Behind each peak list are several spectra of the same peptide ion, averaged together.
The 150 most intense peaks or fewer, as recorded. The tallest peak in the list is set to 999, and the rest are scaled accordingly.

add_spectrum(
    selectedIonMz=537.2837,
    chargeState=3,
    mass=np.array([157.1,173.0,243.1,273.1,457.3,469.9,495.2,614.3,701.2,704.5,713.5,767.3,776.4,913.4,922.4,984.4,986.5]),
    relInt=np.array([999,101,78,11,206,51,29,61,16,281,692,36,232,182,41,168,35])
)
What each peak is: 776.4: y(7), 913.4: y(8) +H, 457.3: y(8)(2+), 984.4: y(9) +A, 713.5: y(14)(2+), 614.3: y(5)-H2O, 704.5: y(14)-H2O(2+), 469.9: y(14)-H2O(3+), 495.2: b(6)-H2O, 157.1: a(2)
Top hit: ALEAAGIAHGSKPMEK [strong]
Modifications: none
Formula: C69H116N20O22S
Explained intensity: 90%
Bond coverage: 4 of 15

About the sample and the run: Taxonomy: Zea mays. Which fragmentation method? HCD. Low-resolution MS/MS; allow 0.5 m/z on fragment masses.